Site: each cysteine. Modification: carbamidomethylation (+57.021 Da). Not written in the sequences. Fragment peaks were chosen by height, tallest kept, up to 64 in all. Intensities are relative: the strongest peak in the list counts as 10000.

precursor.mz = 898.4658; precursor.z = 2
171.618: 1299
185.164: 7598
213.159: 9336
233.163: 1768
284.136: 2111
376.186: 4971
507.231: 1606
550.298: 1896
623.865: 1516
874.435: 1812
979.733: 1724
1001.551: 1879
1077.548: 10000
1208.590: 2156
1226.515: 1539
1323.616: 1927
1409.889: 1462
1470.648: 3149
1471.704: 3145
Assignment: IVIFDMPWLMNAAFK, 90%
Modifications: none; Molecular formula: C87H130N18O19S2; Calculated mass: 1794.9201 Da; Mass error: -1.7 ppm; Share of listed intensity explained: 66%; Bond coverage: 5 of 14; Order not fixed by the main ion series: I1-V2, I3-F4, P7-M10, N11-K15
Assignments: {"185.16": "a2", "213.16": "b2", "284.14": "PW internal", "376.19": "IFD internal", "550.30": "y5", "1077.55": "y9", "1208.59": "y10", "1323.62": "y11"}

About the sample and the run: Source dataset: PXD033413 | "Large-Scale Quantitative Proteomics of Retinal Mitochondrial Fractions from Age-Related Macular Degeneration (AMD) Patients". The sample under study is from Homo sapiens. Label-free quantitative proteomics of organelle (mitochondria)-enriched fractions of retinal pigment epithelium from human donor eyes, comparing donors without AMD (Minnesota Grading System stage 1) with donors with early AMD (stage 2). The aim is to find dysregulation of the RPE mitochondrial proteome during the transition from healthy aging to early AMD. The sample: material: retinal pigment epithelium, organelle-enriched fraction; clinical group: early AMD (Minnesota Grading System stage 2). Protein cleavage by trypsin. These spectra were measured on Orbitrap Fusion Lumos.